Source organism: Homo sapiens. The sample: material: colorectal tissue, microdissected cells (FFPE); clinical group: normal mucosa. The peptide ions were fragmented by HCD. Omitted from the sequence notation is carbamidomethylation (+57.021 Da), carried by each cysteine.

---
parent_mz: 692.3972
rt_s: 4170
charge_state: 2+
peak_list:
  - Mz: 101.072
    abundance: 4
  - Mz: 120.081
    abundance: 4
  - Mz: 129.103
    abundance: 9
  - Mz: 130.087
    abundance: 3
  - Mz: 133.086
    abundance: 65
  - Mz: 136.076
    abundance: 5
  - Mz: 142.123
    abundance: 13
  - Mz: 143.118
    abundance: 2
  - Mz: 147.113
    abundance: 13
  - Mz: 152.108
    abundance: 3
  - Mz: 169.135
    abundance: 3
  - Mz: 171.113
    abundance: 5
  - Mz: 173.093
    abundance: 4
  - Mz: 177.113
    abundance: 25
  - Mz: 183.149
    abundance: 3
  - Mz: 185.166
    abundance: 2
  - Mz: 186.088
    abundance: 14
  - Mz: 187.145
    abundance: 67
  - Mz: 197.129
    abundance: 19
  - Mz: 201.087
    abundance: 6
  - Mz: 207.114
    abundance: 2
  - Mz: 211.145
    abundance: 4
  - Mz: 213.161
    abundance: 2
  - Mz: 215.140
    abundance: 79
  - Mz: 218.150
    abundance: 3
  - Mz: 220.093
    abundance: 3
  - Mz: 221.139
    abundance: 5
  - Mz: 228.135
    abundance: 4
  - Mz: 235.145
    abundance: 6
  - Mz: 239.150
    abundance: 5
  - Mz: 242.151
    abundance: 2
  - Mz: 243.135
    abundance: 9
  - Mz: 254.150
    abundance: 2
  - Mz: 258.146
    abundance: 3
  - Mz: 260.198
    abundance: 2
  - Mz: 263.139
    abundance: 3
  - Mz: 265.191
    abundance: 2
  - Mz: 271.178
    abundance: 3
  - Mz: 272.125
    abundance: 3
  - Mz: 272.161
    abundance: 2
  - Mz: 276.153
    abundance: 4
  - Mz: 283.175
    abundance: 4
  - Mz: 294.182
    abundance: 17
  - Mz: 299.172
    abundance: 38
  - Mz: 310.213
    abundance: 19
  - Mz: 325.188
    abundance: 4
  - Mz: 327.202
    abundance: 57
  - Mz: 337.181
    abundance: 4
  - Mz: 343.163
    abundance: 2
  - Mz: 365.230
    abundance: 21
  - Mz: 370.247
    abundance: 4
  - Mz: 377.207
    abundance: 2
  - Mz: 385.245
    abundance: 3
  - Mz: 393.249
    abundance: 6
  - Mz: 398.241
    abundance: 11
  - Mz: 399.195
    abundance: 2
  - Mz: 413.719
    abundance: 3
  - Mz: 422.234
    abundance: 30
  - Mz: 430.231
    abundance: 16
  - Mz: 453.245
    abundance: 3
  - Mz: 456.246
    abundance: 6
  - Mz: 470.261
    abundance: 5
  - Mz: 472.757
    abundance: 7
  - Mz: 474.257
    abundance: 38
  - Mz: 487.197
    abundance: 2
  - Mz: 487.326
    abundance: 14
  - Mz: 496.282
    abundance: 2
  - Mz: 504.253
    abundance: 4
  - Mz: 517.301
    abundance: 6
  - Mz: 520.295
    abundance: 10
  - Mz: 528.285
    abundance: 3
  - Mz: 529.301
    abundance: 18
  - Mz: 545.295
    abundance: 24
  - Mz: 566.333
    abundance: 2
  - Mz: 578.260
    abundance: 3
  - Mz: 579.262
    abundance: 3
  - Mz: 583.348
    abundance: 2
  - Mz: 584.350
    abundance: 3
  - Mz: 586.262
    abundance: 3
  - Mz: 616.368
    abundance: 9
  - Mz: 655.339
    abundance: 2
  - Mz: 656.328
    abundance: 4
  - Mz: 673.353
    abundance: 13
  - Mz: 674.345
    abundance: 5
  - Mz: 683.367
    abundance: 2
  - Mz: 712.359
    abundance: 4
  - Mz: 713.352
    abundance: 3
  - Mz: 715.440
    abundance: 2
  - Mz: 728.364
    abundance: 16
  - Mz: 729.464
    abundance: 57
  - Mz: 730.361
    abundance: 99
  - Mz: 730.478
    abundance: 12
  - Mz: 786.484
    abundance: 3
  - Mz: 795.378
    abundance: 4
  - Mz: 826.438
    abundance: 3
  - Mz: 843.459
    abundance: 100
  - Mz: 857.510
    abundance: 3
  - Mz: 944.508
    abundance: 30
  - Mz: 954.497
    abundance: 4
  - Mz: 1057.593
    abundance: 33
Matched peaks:
  147.11 y1 +K
  276.15 y2 +E
  377.21 y3 +T
  474.26 y4 +P
  545.30 y5 +A
  673.35 y6 +Q
  337.18 y6^2
  843.46 y8 +IG
  422.23 y8^2
  944.51 y9 +T
  472.76 y9^2
  1057.59 y10 +I
  529.30 y10^2
  129.10 y1-18
  130.09 y1-17
  258.15 y2-18
  456.25 y4-18
  655.34 y6-18
  656.33 y6-17
  712.36 y7-18
  713.35 y7-17
  826.44 y8-17
  413.72 y8-17^2
  520.30 y10-18^2
  254.15 int. TIG-18
  272.16 int. TIG
  299.17 int. IGQ
  385.25 int. ITIG
  101.07 immonium Q
Sequence: [Acetyl]-RKITIGQAPTEK (90%)
Modifications: acetylation on the N-terminus
Calculated monoisotopic mass: 1382.7882 Da
Precursor error: -6.0 ppm
Observed mass: 1382.780 Da
Stretches of unproven order: R1-K2, I5-G6